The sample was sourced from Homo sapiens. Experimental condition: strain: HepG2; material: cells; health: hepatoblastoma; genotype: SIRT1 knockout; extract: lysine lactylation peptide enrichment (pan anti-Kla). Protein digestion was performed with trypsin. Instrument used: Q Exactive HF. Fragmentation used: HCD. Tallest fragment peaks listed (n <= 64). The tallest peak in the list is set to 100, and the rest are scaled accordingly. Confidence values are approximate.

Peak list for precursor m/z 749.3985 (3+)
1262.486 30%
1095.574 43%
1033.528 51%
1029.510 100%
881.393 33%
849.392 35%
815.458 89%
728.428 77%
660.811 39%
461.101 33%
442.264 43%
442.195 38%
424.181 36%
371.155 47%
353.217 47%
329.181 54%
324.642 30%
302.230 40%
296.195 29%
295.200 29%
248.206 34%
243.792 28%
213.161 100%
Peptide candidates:
1) K[Lactyl]GAILSEEELAAM[Oxidation]SPTAAAVAK [40%]
Precursor neutral mass: 2245.174 Da
Matched peaks: 329.181 is b3+; 442.264 is b4+; 728.428 is y8+; 815.458 is y9+; 1029.510 is b9+; 1033.528 is y11+